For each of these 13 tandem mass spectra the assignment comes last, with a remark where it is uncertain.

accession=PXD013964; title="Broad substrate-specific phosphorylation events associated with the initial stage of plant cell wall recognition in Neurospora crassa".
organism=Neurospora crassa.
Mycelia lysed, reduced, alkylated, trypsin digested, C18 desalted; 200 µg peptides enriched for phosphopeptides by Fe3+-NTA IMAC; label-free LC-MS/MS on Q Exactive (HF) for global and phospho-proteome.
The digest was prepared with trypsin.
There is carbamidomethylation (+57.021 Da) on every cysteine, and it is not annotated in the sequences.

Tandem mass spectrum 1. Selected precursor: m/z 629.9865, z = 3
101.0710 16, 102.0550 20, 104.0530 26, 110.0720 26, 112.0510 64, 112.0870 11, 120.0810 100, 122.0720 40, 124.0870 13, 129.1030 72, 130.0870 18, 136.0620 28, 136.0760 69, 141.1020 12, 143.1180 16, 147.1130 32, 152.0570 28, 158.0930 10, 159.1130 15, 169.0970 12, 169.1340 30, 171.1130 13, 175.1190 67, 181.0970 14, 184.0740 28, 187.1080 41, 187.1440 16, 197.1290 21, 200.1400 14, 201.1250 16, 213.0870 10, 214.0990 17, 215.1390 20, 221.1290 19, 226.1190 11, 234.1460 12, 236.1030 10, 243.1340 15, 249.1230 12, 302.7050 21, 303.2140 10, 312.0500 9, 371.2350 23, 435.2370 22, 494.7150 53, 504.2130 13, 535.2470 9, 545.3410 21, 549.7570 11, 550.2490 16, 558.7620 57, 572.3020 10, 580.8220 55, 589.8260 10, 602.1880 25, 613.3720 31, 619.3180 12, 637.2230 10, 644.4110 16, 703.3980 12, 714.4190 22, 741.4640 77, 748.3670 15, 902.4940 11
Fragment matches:
a(1) 102.0550
R-17 immonium 112.0870
y(1)-18 129.1030
y(1)-17 130.0870
y(1) 147.1130
y(2) 303.2140
y(6)^2 371.2350
y(4) 545.3410
b(5)-18 602.1880
y(5) 644.4110
y(6) 741.4640
Best hit: EPT[Phospho]PDLTDVVPVIERK
Probability correct: 85%
Lower-ranked matches: EPTPDLT[Phospho]DVVPVIERK, probability 5%

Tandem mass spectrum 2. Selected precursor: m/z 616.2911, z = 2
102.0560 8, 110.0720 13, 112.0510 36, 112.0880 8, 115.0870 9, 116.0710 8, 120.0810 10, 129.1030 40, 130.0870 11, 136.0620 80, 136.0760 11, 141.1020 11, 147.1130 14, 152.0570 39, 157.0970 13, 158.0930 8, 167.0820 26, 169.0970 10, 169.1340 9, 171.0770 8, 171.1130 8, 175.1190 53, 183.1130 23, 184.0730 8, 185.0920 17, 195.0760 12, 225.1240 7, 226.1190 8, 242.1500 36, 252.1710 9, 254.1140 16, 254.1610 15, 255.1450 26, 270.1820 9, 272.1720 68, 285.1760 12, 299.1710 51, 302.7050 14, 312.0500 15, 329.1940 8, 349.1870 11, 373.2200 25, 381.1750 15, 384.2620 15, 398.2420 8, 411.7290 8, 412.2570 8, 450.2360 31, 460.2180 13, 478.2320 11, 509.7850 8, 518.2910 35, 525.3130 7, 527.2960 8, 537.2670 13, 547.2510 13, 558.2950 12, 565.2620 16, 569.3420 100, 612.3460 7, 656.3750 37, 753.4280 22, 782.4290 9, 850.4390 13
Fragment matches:
R-17 immonium 112.0880
y(1)-17 158.0930
a(2) 171.0770
y(1) 175.1190
y(2)-18 254.1610
y(2)-17 255.1450
y(2) 272.1720
y(5)^2 285.1760
y(3) 373.2200
b(4)-98 381.1750
y(8)-98^2 411.7290
b(5)-98 478.2320
b(6)-98 565.2620
y(5) 569.3420
y(6) 656.3750
y(7) 753.4280
Best hit: [Gln->pyro-Glu]-QSLS[Phospho]PSPVTPR
Probability correct: 95%
Lower-ranked matches: none

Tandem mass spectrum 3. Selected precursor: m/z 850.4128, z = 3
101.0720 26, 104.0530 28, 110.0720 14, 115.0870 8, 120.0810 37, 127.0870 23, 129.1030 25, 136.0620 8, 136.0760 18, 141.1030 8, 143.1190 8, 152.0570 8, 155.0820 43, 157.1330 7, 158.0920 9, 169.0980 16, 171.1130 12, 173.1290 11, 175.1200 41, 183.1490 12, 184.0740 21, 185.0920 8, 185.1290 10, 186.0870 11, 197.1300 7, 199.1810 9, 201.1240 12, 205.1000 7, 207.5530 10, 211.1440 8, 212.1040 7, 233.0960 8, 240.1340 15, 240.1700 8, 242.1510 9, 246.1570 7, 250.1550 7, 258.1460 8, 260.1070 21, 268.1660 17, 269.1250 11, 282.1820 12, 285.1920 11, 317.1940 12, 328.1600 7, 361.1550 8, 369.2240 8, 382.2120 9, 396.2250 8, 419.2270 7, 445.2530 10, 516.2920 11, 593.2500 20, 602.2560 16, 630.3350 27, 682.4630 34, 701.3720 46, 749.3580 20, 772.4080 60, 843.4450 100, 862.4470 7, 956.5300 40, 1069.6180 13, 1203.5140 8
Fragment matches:
Q immonium 101.0720
M immonium 104.0530
H immonium 110.0720
int(IA-28) 157.1330
a(2) 158.0920
int(IS-28) 173.1290
y(1) 175.1200
int(IA) 185.1290
b(2) 186.0870
int(IS) 201.1240
int(TM-28) 205.1000
int(TM) 233.0960
int(QL) 242.1510
y(2) 246.1570
int(MQ) 260.1070
b(3)-98 269.1250
y(3) 317.1940
int(AAAN) 328.1600
int(TMQ) 361.1550
b(4)-98 382.2120
y(4) 445.2530
y(5) 516.2920
b(11)-18^2 602.2560
y(6) 630.3350
y(7) 701.3720
y(8) 772.4080
y(9) 843.4450
y(10) 956.5300
y(11) 1069.6180
b(11)-18 1203.5140
Best hit: ANT[Phospho]ISHVDTTTMQLIAAANAQAAR
Probability correct: 45%
Lower-ranked matches: ANTIS[Phospho]HVDTTTMQLIAAANAQAAR, probability 30%; ANTISHVDT[Phospho]TTMQLIAAANAQAAR, probability 10%; ANTISHVDTTT[Phospho]MQLIAAANAQAAR, probability 5%

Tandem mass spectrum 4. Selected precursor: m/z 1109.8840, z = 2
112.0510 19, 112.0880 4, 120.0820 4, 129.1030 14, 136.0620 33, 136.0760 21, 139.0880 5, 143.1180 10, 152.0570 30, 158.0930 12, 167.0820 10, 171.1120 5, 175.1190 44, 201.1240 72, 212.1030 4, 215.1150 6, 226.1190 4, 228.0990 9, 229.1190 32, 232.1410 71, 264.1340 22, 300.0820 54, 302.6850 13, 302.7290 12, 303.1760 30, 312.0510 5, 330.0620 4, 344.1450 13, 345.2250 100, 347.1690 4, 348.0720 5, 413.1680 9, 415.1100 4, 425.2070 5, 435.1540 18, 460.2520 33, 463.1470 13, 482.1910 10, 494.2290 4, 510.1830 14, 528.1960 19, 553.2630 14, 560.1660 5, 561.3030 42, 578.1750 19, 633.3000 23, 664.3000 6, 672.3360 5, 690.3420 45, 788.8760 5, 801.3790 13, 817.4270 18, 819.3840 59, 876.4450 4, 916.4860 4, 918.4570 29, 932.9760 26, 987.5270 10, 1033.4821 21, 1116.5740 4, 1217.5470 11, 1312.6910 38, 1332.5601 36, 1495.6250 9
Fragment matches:
R-17 immonium 112.0880
Y immonium 136.0760
int(IG-28) 143.1180
y(1)-17 158.0930
int(IG) 171.1120
y(1) 175.1190
a(2) 201.1240
y(2)-17 215.1150
b(2) 229.1190
y(2) 232.1410
b(3) 344.1450
y(3) 345.2250
b(4)-98 413.1680
y(4) 460.2520
b(5)-98 528.1960
y(5) 561.3030
y(6)-18 672.3360
y(6) 690.3420
y(7)-18 801.3790
y(7) 819.3840
y(8) 918.4570
y(9) 1033.4821
y(12)-98 1332.5601
y(13)-98 1495.6250
Best hit: DLDS[Phospho]DYDS[Phospho]DDVEETDIGR
Probability correct: 98%
Lower-ranked matches: none

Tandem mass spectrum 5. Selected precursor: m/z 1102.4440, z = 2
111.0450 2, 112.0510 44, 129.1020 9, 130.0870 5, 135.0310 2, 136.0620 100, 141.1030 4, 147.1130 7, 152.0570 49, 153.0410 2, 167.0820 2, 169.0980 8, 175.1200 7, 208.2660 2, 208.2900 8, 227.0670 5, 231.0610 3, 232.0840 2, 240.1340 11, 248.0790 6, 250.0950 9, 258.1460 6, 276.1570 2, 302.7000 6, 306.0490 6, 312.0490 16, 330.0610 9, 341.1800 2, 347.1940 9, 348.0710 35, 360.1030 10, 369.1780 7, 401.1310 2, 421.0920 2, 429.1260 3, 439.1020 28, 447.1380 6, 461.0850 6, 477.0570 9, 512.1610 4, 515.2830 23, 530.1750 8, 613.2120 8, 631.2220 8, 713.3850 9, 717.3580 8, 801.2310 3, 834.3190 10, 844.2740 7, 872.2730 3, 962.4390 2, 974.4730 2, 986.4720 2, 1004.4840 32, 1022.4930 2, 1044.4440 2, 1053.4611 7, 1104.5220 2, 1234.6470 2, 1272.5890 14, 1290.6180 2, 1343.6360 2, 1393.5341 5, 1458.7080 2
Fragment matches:
y(1)-18 129.1020
y(1)-17 130.0870
y(1) 147.1130
y(2)-18 258.1460
y(2) 276.1570
y(3) 347.1940
y(5) 515.2830
y(7) 713.3850
b(7) 801.2310
a(8) 844.2740
b(8) 872.2730
precursor-98^2 1053.4611
y(14)-98 1234.6470
b(15)-98 1393.5341
Best hit: S[Phospho]DDSTTNAPAAAAAS[Phospho]PTPAAEK
Probability correct: 75%
Lower-ranked matches: SDDS[Phospho]TTNAPAAAAAS[Phospho]PTPAAEK, probability 5%

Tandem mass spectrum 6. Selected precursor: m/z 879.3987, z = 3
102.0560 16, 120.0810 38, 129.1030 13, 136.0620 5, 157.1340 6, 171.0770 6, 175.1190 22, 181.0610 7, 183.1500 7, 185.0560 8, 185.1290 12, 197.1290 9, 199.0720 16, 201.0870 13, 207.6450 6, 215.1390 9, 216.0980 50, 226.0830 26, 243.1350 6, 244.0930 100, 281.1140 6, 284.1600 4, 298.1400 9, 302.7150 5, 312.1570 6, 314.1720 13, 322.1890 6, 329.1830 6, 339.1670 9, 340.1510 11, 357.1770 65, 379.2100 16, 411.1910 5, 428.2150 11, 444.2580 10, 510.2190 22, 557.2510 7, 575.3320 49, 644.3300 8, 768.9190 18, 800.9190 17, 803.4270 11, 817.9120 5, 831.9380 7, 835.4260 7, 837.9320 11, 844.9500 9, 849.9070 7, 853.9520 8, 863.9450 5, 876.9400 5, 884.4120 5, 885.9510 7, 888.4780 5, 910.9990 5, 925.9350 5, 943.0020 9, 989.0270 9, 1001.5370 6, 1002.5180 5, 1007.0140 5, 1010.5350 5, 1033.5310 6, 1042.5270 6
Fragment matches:
E immonium 102.0560
F immonium 120.0810
int(LA-28) 157.1340
y(1) 175.1190
int(LA) 185.1290
int(PV) 197.1290
int(AE) 201.0870
int(LT) 215.1390
a(2) 216.0980
b(2)-18 226.0830
int(EL) 243.1350
b(2) 244.0930
int(ELA) 314.1720
y(2) 322.1890
a(3) 329.1830
b(3)-18 339.1670
b(3)-17 340.1510
b(3) 357.1770
y(3) 379.2100
b(4)-17 411.1910
b(4) 428.2150
y(5) 575.3320
y(15)-98^2 800.9190
y(15)-64^2 817.9120
y(15)^2 849.9070
y(16)-98^2 884.4120
Best hit: NELAELTS[Phospho]PTLTRPGSM[Oxidation]S[Phospho]PVGFR
Probability correct: 60%
Lower-ranked matches: NELAELTS[Phospho]PTLTRPGS[Phospho]M[Oxidation]SPVGFR, probability 15%; NELAELTS[Phospho]PT[Phospho]LTRPGSM[Oxidation]SPVGFR, probability 5%; NELAELTS[Phospho]PTLT[Phospho]RPGSM[Oxidation]SPVGFR, probability 5%

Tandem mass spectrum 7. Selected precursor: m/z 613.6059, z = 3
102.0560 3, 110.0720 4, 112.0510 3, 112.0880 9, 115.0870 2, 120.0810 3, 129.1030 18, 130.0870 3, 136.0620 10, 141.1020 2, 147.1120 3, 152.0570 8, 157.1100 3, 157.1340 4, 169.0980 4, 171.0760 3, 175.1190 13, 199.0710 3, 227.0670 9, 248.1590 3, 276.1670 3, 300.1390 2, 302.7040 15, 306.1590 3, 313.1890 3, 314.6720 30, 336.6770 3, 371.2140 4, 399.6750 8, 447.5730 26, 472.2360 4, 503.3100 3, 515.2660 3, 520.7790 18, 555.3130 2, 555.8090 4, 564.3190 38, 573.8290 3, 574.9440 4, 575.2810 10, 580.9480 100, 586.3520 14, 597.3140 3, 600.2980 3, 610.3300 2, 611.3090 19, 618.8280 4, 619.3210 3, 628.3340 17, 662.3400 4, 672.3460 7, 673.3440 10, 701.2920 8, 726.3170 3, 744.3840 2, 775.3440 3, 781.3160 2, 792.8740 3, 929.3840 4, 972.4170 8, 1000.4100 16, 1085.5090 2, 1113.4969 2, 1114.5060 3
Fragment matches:
R-17 immonium 112.0880
y(1)-18 157.1100
a(2) 171.0760
y(1) 175.1190
b(2) 199.0710
int(PMA) 300.1390
y(5)-98^2 314.6720
y(6)-98^2 371.2140
b(8)^2 399.6750
y(9)-98^2 520.7790
precursor-98^3 580.9480
y(5)-98 628.3340
b(7) 701.2920
y(5) 726.3170
b(8)-17 781.3160
b(9) 929.3840
a(10) 972.4170
b(10) 1000.4100
a(11) 1085.5090
b(11) 1113.4969
b(11) iso1 1114.5060
Best hit: [Gln->pyro-Glu]-QSSDSGRPMAIPMRS[Phospho]R
Probability correct: 90%
Lower-ranked matches: none

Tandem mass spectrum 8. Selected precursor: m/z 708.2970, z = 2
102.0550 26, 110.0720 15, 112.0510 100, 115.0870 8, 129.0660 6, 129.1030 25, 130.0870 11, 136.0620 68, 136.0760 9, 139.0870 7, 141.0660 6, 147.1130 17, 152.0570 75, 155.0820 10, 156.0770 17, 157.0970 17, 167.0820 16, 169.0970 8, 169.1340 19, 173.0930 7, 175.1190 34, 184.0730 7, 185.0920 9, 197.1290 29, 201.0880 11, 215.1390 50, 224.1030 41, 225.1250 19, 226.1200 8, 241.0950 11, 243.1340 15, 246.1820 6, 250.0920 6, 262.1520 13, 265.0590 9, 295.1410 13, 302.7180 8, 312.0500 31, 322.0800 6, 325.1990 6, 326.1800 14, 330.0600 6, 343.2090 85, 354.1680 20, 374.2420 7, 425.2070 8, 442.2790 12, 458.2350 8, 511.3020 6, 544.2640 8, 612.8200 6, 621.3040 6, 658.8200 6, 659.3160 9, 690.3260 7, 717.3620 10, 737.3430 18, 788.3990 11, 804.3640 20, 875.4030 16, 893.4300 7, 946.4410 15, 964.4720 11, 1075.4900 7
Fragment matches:
a(1) 102.0550
Y immonium 136.0760
y(1) 175.1190
a(2) 215.1390
b(2)-18 225.1250
b(2) 243.1340
y(3)-18 325.1990
y(3)-17 326.1800
y(3) 343.2090
b(3)-18 354.1680
b(4)-18 425.2070
y(4) 458.2350
y(5) 621.3040
y(6)-98 690.3260
y(7)-98 804.3640
y(8)-98 875.4030
y(9)-98 946.4410
y(10)-98 1075.4900
Best hit: ELEAANS[Phospho]YDPAR
Probability correct: 99%
Lower-ranked matches: none

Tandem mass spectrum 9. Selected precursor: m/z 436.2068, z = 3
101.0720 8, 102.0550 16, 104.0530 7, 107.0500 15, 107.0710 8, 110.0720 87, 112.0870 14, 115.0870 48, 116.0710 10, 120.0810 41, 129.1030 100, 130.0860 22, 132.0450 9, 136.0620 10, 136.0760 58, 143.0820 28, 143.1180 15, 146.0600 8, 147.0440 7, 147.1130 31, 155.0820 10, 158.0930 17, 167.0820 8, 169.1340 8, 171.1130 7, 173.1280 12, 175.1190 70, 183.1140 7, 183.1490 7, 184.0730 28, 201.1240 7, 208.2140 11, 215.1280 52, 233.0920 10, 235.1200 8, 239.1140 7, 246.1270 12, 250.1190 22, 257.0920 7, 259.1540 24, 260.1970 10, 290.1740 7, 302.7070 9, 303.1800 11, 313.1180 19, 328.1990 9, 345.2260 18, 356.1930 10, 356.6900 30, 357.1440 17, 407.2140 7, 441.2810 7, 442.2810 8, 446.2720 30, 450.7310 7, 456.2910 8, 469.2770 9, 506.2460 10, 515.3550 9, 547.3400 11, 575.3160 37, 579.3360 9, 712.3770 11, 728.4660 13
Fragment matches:
E immonium 102.0550
H immonium 110.0720
R-17 immonium 112.0870
Y immonium 136.0760
y(1)-17 158.0930
y(1) 175.1190
y(4)-17^2 215.1280
a(2) 250.1190
y(3)-17 328.1990
y(3) 345.2260
y(6)^2 356.6900
y(7)^2 407.2140
y(4) 446.2720
y(8)^2 450.7310
y(9)-18^2 506.2460
y(5) 575.3160
y(6) 712.3770
Best hit: NYESTHETGIR
Probability correct: 99%
Lower-ranked matches: none

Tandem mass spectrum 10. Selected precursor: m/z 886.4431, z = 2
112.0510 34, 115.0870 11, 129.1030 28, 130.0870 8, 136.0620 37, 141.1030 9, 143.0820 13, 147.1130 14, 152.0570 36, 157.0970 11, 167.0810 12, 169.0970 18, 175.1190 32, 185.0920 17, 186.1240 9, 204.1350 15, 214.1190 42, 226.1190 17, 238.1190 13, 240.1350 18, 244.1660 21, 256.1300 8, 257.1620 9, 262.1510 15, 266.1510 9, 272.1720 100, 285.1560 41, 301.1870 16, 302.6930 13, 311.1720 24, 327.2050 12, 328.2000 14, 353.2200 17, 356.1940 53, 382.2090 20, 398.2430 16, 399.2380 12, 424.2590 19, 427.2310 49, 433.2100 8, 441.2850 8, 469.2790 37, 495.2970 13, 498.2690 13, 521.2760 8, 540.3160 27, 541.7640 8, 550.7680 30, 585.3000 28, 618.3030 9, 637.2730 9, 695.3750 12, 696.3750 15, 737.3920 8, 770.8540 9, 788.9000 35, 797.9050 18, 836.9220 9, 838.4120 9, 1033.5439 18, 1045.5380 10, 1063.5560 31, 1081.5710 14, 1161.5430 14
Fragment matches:
a(2) 115.0870
b(2) 143.0820
y(1) 175.1190
a(3) 186.1240
b(3) 214.1190
a(4) 257.1620
y(2) 272.1720
b(4) 285.1560
int(AAAL) 327.2050
a(5) 328.2000
int(ALAP) 353.2200
b(5) 356.1940
a(6) 399.2380
b(6) 427.2310
b(7) 540.3160
y(5) 637.2730
y(14)-98^2 695.3750
y(7)-98 737.3920
y(10)-98 1063.5560
y(10) 1161.5430
Best hit: AAAAAALAPQTPTPST[Phospho]PR
Probability correct: 75%
Lower-ranked matches: AAAAAALAPQTPTPS[Phospho]TPR, probability 10%; AAAAAALAPQTPT[Phospho]PSTPR, probability 5%

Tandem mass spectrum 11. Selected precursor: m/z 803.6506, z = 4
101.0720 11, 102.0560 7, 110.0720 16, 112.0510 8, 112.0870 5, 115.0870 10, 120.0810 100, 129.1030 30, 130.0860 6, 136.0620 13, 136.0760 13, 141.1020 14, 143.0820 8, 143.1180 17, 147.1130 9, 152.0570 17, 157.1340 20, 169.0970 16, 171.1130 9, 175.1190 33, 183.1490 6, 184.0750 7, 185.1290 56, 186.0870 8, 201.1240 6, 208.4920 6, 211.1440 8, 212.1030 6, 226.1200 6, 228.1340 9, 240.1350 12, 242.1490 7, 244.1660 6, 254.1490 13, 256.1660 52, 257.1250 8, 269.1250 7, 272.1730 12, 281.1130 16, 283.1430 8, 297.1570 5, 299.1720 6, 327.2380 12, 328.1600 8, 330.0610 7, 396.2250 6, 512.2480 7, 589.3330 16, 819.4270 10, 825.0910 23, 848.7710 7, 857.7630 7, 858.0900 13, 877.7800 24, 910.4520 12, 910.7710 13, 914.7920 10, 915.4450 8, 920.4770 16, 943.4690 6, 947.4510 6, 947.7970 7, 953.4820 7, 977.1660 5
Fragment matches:
Q immonium 101.0720
E immonium 102.0560
H immonium 110.0720
R-17 immonium 112.0870
a(2) 157.1340
y(1) 175.1190
b(2) 185.1290
int(APG) 226.1200
int(AAV) 242.1490
b(3) 256.1660
int(AVQ) 299.1720
y(5) 589.3330
Best hit: LAAVQS[Phospho]APGSGRPAHAAIAEERSSIDTLAER
Probability correct: 30%
Lower-ranked matches: LAAVQSAPGS[Phospho]GRPAHAAIAEERSSIDTLAER, probability 10%; LAAVQSAPGSGRPAHAAIAEERS[Phospho]SIDTLAER, probability 10%; LAAVQSAPGSGRPAHAAIAEERSS[Phospho]IDTLAER, probability 10%

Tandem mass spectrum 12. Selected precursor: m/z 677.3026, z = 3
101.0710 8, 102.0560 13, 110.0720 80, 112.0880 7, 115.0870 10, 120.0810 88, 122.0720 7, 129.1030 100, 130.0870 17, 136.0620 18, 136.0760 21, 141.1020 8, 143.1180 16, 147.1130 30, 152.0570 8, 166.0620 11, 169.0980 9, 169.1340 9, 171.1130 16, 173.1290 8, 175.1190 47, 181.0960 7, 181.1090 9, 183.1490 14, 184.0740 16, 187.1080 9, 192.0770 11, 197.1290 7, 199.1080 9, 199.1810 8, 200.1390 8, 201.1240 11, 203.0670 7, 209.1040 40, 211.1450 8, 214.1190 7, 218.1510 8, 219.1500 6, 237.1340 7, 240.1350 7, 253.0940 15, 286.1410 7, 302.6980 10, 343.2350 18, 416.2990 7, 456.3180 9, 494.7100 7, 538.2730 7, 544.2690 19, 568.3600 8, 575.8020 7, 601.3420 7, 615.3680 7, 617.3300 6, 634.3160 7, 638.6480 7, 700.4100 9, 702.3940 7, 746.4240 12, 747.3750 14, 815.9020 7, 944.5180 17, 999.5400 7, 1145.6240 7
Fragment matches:
H immonium 110.0720
R-17 immonium 112.0880
y(1)-18 129.1030
y(1)-17 130.0870
y(1) 147.1130
y(3)-17^2 200.1390
b(2) 203.0670
y(3) 416.2990
b(9)-98^2 494.7100
y(11)-98^2 575.8020
y(7) 746.4240
y(14)-98^2 747.3750
y(15)-98^2 815.9020
y(9) 944.5180
Best hit: SDVHDIDHS[Phospho]PTGSADRLK
Probability correct: 90%
Lower-ranked matches: none

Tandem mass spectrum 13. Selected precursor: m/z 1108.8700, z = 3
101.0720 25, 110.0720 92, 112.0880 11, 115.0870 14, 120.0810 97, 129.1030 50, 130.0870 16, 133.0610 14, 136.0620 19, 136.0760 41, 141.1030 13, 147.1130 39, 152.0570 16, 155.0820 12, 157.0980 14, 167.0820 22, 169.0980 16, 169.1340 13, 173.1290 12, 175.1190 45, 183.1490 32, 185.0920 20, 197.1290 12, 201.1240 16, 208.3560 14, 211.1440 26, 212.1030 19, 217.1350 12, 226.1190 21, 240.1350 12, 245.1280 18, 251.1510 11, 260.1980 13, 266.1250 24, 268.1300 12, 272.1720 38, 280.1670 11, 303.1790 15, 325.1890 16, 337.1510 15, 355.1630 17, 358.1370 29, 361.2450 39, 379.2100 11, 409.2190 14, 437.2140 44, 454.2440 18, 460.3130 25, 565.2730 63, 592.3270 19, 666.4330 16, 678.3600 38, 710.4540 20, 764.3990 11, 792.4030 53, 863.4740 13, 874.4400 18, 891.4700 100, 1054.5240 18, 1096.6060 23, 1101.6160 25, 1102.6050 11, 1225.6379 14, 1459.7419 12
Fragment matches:
Q immonium 101.0720
H immonium 110.0720
F immonium 120.0810
y(1)-18 129.1030
y(1)-17 130.0870
y(1) 147.1130
int(PS-28) 157.0980
int(PS-18) 167.0820
int(VP-28) 169.1340
int(VT-28) 173.1290
int(PL-28) 183.1490
int(PS) 185.0920
int(VP) 197.1290
int(VT) 201.1240
int(PL) 211.1440
int(PN) 212.1030
int(LH) 251.1510
y(2) 260.1980
int(HQ) 266.1250
y(3) 361.2450
int(LHQ) 379.2100
a(4) 409.2190
b(4) 437.2140
y(4) 460.3130
b(5) 565.2730
b(6) 678.3600
y(6) 710.4540
b(7) 792.4030
a(8) 863.4740
b(8)-17 874.4400
b(8) 891.4700
y(10) 1096.6060
b(10) 1101.6160
y(11) 1225.6379
y(13) 1459.7419
Best hit: DALHQLNVPLPSTS[Phospho]PNTSFEGDVDHIVTLK
Probability correct: 55%
Lower-ranked matches: DALHQLNVPLPSTSPNT[Phospho]SFEGDVDHIVTLK, probability 10%; DALHQLNVPLPS[Phospho]TSPNTSFEGDVDHIVTLK, probability 10%; DALHQLNVPLPST[Phospho]SPNTSFEGDVDHIVTLK, probability 10%